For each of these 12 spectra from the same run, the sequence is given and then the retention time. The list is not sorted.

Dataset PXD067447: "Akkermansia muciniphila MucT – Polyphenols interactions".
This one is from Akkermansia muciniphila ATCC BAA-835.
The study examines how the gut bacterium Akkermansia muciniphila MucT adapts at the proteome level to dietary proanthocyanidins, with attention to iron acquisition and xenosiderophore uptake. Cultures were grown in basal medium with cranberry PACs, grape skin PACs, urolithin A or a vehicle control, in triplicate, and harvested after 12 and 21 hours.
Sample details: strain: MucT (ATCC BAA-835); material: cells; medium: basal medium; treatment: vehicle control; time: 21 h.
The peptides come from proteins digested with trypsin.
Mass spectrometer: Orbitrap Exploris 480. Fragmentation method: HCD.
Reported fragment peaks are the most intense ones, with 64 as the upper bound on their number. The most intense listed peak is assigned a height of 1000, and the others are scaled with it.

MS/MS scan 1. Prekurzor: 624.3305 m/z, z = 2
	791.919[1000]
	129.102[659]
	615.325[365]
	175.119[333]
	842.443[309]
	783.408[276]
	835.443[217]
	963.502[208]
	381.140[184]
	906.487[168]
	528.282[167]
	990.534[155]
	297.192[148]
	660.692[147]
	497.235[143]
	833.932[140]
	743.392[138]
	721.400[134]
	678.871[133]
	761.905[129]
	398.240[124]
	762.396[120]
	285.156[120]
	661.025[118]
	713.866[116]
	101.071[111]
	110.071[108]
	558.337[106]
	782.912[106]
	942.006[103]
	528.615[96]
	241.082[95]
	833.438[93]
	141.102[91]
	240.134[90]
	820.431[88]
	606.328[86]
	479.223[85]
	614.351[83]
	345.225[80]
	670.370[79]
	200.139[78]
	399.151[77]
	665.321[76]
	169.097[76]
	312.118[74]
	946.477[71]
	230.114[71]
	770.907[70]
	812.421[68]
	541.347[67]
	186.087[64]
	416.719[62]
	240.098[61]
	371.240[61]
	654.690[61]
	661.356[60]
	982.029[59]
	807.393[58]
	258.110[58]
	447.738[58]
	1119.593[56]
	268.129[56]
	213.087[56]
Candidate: QGVQNYNVAVR, probability 0.99
Peak annotations: 175.119 (y1); 345.225 (y3); 558.337 (y5); 721.400 (y6); 835.443 (y7); 963.502 (y8); 1119.593 (y10); 186.087 (b2); 285.156 (b3); 946.477 (y8-NH3); 268.129 (b3-NH3); 101.071 (a1); 615.325 (p-H2O++)
tR = 16.9 min

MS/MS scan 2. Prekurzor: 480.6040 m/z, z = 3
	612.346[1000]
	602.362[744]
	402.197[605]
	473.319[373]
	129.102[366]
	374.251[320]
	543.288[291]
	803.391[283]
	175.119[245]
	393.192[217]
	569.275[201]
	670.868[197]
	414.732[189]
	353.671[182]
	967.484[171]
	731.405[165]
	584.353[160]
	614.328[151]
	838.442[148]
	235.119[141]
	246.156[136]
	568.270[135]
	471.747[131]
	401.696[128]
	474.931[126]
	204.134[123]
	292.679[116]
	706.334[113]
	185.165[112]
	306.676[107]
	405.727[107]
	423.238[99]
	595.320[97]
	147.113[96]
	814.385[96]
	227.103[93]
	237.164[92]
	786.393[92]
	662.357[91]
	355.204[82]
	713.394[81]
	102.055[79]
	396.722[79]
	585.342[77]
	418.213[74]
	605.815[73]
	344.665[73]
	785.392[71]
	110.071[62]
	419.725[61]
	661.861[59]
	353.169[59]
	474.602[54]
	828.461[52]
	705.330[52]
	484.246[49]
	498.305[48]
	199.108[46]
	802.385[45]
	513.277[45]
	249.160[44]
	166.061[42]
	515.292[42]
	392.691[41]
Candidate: VIRENPEEVKAR, probability 0.99
Peak annotations: 175.119 (y1); 246.156 (y2); 374.251 (y3); 473.319 (y4); 237.164 (y4++); 602.362 (y5); 731.405 (y6); 828.461 (y7); 414.732 (y7++); 614.328 (y10++); 670.868 (y11++); 498.305 (b4); 612.346 (b5); 306.676 (b5++); 355.204 (b6++); 838.442 (b7); 419.725 (b7++); 967.484 (b8); 484.246 (b8++); 584.353 (y5-H2O); 292.679 (y5-H2O++); 713.394 (y6-H2O); 405.727 (y7-H2O++); 605.815 (y10-NH3++); 661.861 (y11-H2O++); 662.357 (y11-NH3++); 595.320 (b5-NH3); 185.165 (a2); 474.602 (p-H2O+++); 474.931 (p-NH3+++); 199.108 (internal-PE-CO); 227.103 (internal-PE); 513.277 (internal-IREN); 102.055 (immonium E)
tR = 8.9 min

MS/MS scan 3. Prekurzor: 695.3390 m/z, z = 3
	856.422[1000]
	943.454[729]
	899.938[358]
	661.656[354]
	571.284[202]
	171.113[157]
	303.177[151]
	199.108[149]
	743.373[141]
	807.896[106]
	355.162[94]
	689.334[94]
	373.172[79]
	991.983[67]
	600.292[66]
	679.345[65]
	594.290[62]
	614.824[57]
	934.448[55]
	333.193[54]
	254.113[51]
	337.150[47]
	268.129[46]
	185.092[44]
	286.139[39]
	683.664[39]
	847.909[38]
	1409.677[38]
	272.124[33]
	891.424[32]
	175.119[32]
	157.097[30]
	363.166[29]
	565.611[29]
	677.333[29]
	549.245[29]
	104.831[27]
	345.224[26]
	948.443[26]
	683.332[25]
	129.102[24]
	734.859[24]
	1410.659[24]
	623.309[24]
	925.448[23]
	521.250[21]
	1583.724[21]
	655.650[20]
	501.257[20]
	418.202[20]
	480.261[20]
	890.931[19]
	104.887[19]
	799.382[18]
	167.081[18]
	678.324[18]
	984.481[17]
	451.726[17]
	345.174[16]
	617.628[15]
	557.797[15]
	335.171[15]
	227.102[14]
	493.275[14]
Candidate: TPSSPEQENIVRQAEDGAR, probability 0.99
Peak annotations: 175.119 (y1); 303.177 (y3); 418.202 (y4); 451.726 (y8++); 501.257 (y9++); 557.797 (y10++); 614.824 (y11++); 679.345 (y12++); 743.373 (y13++); 807.896 (y14++); 856.422 (y15++); 899.938 (y16++); 600.292 (y16+++); 943.454 (y17++); 991.983 (y18++); 661.656 (y18+++); 199.108 (b2); 286.139 (b3); 373.172 (b4); 891.424 (b16++); 984.481 (y9-NH3); 734.859 (y13-NH3++); 799.382 (y14-NH3++); 847.909 (y15-NH3++); 890.931 (y16-H2O++); 934.448 (y17-H2O++); 268.129 (b3-H2O); 355.162 (b4-H2O); 171.113 (a2); 345.174 (a4); 689.334 (p-H2O+++); 157.097 (internal-PS-CO); 167.081 (internal-PS-H2O); 185.092 (internal-PS); 227.102 (internal-PE); 254.113 (internal-PSS-H2O); 272.124 (internal-PSS)
tR = 21.4 min

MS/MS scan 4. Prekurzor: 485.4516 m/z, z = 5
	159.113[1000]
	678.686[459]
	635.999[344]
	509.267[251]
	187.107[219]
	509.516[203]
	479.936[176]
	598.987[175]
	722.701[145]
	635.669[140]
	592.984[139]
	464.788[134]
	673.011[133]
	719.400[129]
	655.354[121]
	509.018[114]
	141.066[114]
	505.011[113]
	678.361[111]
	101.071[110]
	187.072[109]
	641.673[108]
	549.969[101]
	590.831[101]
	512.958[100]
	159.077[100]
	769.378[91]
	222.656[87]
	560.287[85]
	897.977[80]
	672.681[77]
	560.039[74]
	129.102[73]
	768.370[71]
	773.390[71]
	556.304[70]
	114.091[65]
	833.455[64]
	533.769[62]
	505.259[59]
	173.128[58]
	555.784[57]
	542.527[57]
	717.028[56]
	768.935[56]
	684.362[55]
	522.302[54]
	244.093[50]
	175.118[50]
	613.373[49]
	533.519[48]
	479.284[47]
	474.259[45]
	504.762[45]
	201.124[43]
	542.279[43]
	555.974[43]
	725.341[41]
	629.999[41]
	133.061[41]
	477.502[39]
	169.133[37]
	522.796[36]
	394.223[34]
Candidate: SVADQQEEVKEHDQKIDRLR, probability 0.99
Peak annotations: 175.118 (y1); 222.656 (y3++); 464.788 (y7++); 522.302 (y8++); 590.831 (y9++); 394.223 (y9+++); 655.354 (y10++); 719.400 (y11++); 479.936 (y11+++); 768.935 (y12++); 512.958 (y12+++); 833.455 (y13++); 555.974 (y13+++); 897.977 (y14++); 598.987 (y14+++); 641.673 (y15+++); 684.362 (y16+++); 722.701 (y17+++); 187.107 (b2); 159.113 (a2); 159.077 (internal-AD-CO); 187.072 (internal-AD); 244.093 (internal-DQ); 101.071 (immonium Q); 556.304 (y13+++ isotope)
tR = 12.6 min

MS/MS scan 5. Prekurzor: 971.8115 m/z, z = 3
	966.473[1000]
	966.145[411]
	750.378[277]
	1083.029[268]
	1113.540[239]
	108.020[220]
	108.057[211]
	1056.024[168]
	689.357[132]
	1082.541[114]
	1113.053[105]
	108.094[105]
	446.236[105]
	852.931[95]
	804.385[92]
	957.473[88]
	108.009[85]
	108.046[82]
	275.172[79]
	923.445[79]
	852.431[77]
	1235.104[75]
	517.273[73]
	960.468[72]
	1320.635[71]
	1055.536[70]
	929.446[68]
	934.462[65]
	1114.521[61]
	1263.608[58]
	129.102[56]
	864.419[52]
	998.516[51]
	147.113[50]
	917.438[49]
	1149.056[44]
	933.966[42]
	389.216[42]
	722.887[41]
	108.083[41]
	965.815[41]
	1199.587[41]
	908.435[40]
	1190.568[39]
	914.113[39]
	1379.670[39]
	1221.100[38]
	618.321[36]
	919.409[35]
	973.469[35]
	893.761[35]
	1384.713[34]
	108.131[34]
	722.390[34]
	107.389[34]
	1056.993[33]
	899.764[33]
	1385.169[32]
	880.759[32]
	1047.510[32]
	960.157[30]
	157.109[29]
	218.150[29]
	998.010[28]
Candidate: RLYTTDNPNVLRMEYKDDATAGNGAK, probability 0.99
Peak annotations: 147.113 (y1); 218.150 (y2); 275.172 (y3); 389.216 (y4); 446.236 (y5); 517.273 (y6); 618.321 (y7); 689.357 (y8); 804.385 (y9); 919.409 (y10); 1047.510 (y11); 1190.568 (y22++); 750.378 (b6); 864.419 (b7); 722.390 (b12++); 852.431 (b14++); 933.966 (b15++); 998.010 (b16++); 129.102 (y1-H2O); 965.815 (p-H2O+++); 966.145 (p-NH3+++); 722.887 (b12++ isotope); 852.931 (b14++ isotope); 934.462 (b15++ isotope); 966.473 (p-NH3+++ isotope); 998.516 (b16++ isotope)
tR = 21.4 min

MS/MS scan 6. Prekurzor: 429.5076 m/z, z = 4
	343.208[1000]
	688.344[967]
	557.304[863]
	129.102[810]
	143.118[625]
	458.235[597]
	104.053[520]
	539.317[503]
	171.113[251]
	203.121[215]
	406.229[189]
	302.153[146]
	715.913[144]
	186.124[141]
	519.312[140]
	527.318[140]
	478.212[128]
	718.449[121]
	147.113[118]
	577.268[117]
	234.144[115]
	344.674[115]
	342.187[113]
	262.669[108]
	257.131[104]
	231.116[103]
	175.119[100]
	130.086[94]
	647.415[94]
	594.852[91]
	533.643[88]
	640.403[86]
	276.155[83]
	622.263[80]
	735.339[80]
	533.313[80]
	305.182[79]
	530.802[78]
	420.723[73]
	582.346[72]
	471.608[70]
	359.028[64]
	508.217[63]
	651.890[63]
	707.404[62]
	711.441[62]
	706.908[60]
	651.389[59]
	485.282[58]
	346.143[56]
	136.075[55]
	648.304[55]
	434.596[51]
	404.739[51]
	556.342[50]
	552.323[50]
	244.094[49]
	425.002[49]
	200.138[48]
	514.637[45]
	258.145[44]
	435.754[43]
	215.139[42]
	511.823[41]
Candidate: VGKELKDQVAKLTASK, probability 0.99
Peak annotations: 147.113 (y1); 234.144 (y2); 305.182 (y3); 406.229 (y4); 519.312 (y5); 718.449 (y7); 530.802 (y10++); 594.852 (y11++); 651.389 (y12++); 434.596 (y12+++); 715.913 (y13++); 539.317 (y15+++); 404.739 (y15++++); 527.318 (b5); 130.086 (y1-NH3); 706.908 (y13-H2O++); 707.404 (y13-NH3++); 129.102 (a2); 425.002 (p-H2O++++); 651.890 (y12++ isotope)
Likely interfering peptide: GLMVDPAR, 2+, precursor 429.73. Ions: 171.113 (b2); 175.119 (y1); 302.153 (b3); 343.208 (y3); 458.235 (y4); 557.304 (y5); 688.344 (y6)
tR = 18.3 min

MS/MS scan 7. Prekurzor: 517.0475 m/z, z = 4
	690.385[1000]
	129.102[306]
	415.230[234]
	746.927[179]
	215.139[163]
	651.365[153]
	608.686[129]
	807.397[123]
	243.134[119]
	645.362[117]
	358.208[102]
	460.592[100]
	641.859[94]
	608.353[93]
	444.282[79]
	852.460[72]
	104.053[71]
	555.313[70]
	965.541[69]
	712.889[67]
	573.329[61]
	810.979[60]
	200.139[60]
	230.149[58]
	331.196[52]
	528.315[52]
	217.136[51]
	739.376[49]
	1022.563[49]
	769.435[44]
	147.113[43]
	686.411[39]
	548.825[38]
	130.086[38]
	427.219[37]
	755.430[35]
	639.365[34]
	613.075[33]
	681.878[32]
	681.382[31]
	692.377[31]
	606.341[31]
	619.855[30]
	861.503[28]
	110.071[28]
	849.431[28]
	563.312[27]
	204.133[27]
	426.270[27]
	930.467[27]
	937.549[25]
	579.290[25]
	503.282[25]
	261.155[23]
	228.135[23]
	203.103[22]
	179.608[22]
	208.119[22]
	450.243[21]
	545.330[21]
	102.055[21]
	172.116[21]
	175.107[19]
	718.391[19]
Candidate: IETTKIPADRIGELIGPGGK, probability 0.99
Peak annotations: 147.113 (y1); 204.133 (y2); 261.155 (y3); 358.208 (y4); 179.608 (y4++); 415.230 (y5); 208.119 (y5++); 528.315 (y6); 548.825 (y11++); 606.341 (y12++); 641.859 (y13++); 690.385 (y14++); 460.592 (y14+++); 746.927 (y15++); 810.979 (y16++); 861.503 (y17++); 608.353 (y18+++); 651.365 (y19+++); 243.134 (b2); 573.329 (b5); 686.411 (b6); 563.312 (b10++); 619.855 (b11++); 712.889 (b13++); 769.435 (b14++); 129.102 (y1-H2O); 130.086 (y1-NH3); 681.382 (y14-H2O++); 681.878 (y14-NH3++); 427.219 (b4-H2O); 555.313 (b5-H2O); 639.365 (b12-H2O++); 215.139 (a2); 545.330 (a5); 175.107 (internal-TT-CO); 203.103 (internal-TT); 230.149 (internal-TK); 331.196 (internal-TTK); 444.282 (internal-TTKI); 102.055 (immonium E); 608.686 (y18+++ isotope)
tR = 26.6 min

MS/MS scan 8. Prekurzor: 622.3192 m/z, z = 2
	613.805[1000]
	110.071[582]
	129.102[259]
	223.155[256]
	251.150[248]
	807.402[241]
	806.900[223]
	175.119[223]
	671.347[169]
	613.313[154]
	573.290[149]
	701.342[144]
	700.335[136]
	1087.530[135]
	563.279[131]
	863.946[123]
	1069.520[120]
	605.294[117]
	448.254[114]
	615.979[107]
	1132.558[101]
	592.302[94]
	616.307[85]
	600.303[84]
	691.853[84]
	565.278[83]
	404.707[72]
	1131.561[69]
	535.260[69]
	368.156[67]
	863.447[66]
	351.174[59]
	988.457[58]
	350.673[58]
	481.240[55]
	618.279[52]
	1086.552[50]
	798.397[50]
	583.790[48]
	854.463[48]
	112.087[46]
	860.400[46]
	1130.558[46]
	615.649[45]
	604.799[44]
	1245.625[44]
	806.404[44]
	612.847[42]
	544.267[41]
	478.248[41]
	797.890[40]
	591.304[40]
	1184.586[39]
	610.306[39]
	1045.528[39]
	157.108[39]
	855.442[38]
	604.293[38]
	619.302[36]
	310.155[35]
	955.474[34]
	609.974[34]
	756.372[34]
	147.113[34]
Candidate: RVQGTEHFNR, probability 0.99
Peak annotations: 175.119 (y1); 573.290 (y4); 860.400 (y7); 988.457 (y8); 1087.530 (y9); 544.267 (y9++); 671.347 (b6); 404.707 (b7++); 955.474 (b8); 1069.520 (b9); 535.260 (b9++); 157.108 (y1-H2O); 613.313 (p-H2O++); 613.805 (p-NH3++); 368.156 (internal-TEH); 110.071 (immonium H); 112.087 (immonium R-NH3)
tR = 7.9 min

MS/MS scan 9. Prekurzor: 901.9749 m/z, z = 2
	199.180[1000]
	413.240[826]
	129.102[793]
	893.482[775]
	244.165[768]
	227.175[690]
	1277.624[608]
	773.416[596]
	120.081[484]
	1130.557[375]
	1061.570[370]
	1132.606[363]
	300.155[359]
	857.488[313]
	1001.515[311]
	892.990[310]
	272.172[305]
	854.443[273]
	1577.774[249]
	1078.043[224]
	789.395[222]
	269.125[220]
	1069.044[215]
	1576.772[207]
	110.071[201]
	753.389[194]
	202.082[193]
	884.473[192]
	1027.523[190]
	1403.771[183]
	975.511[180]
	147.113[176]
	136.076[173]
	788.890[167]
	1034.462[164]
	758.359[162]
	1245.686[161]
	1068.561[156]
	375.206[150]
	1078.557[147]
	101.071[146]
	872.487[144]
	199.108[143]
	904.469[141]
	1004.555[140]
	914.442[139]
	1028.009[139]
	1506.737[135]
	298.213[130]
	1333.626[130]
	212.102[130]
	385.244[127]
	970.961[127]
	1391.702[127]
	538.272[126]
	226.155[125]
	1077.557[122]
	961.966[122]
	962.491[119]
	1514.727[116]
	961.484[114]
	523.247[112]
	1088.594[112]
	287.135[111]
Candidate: IIADIFEFTSKYMPK, probability 0.99
Peak annotations: 147.113 (y1); 244.165 (y2); 375.206 (y3); 538.272 (y4); 854.443 (y7); 1001.515 (y8); 1130.557 (y9); 1277.624 (y10); 1576.772 (y13); 788.890 (y13++); 227.175 (b2); 298.213 (b3); 413.240 (b4); 129.102 (y1-H2O); 226.155 (y2-H2O); 199.180 (a2); 385.244 (a4); 300.155 (internal-IAD); 120.081 (immonium F); 136.076 (immonium Y); 789.395 (y13++ isotope); 1577.774 (y13 isotope)
tR = 45.1 min

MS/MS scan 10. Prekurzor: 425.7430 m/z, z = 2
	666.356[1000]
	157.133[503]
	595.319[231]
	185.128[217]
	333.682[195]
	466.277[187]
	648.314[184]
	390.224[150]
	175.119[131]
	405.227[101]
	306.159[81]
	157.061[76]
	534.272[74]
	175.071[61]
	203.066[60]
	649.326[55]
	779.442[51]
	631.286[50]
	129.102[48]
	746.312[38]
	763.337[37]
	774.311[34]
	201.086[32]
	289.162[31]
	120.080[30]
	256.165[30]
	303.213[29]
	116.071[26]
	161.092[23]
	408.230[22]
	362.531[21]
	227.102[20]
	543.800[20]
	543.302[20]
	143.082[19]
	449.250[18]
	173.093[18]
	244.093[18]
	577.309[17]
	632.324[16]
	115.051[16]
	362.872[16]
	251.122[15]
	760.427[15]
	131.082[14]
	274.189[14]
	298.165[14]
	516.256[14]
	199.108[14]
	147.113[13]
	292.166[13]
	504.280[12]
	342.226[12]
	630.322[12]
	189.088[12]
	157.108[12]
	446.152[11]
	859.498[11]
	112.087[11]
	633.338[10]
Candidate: ALAEYKR, probability 0.99
Peak annotations: 175.119 (y1); 303.213 (y2); 466.277 (y3); 595.319 (y4); 298.165 (y4++); 666.356 (y5); 333.682 (y5++); 779.442 (y6); 390.224 (y6++); 185.128 (b2); 256.165 (b3); 157.108 (y1-H2O); 449.250 (y3-NH3); 577.309 (y4-H2O); 649.326 (y5-NH3); 157.133 (a2); 173.093 (internal-AE-CO); 201.086 (internal-AE); 292.166 (internal-YK); 112.087 (immonium R-NH3)
Likely interfering peptide: SDNEVMR, 2+, precursor 425.69. Ions: 203.066 (b2); 306.159 (y2); 405.227 (y3); 446.152 (b4); 534.272 (y4); 648.314 (y5); 763.337 (y6)
tR = 9.0 min

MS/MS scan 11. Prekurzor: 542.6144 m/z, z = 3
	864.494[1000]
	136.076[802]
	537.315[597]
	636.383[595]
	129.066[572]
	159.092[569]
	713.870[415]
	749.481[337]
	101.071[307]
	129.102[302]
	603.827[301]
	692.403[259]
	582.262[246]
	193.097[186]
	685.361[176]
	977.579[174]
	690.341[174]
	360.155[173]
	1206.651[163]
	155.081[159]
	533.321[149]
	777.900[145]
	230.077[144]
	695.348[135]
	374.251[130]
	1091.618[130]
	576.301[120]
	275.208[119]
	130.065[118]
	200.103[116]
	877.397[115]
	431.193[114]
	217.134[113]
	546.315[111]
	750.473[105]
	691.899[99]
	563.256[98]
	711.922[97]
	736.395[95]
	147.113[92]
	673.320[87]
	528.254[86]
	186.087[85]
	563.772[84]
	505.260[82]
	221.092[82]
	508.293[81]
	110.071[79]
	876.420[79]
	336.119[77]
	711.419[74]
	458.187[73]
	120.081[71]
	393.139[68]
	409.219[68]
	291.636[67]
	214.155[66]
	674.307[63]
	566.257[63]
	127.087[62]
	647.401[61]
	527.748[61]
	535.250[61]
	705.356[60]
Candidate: AGAGYDNIDIVYARK, probability 0.99
Peak annotations: 147.113 (y1); 374.251 (y3); 537.315 (y4); 636.383 (y5); 864.494 (y7); 977.579 (y8); 1091.618 (y9); 546.315 (y9++); 1206.651 (y10); 603.827 (y10++); 685.361 (y11++); 713.870 (y12++); 777.900 (y14++); 129.066 (b2); 200.103 (b3); 129.102 (y1-H2O); 705.356 (y12-NH3++); 101.071 (a2); 186.087 (internal-GAG); 193.097 (internal-GY-CO); 221.092 (internal-GY); 230.077 (internal-DN); 336.119 (internal-GYD); 393.139 (internal-YDN); 458.187 (internal-DNID); 136.076 (immonium Y)
Likely interfering peptide: NKDSHIPFDAYWNADDKK, 4+, precursor 541.76. Ions: 275.208 (y2); 505.260 (y4); 576.301 (y5); 582.262 (b5); 690.341 (y6); 695.348 (b6); 876.420 (y7)
tR = 24.7 min

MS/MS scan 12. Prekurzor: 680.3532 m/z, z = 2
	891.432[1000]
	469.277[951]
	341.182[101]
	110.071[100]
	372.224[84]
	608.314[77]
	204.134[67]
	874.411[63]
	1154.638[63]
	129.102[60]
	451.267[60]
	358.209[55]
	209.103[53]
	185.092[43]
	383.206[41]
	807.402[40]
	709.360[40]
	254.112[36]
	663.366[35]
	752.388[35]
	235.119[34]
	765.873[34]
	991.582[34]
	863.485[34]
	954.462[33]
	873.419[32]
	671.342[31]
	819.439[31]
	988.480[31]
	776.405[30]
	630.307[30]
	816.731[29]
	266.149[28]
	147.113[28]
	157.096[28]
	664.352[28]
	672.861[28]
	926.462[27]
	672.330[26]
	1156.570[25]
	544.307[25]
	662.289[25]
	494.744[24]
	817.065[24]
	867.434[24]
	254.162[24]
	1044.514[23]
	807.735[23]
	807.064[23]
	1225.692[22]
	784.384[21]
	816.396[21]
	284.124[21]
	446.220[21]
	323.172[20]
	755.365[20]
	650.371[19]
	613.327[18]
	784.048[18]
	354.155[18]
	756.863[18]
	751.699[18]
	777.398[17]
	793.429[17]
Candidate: RPEPQPADPPAGK, probability 0.99
Peak annotations: 147.113 (y1); 204.134 (y2); 372.224 (y4); 469.277 (y5); 752.388 (y8); 254.162 (b2); 383.206 (b3); 608.314 (b5); 776.405 (b7); 891.432 (b8); 446.220 (b8++); 988.480 (b9); 494.744 (b9++); 1156.570 (b11); 129.102 (y1-H2O); 873.419 (b8-H2O); 874.411 (b8-NH3); 671.342 (p-H2O++); 266.149 (internal-PPA); 284.124 (internal-PAD); 323.172 (internal-PQP)
tR = 8.2 min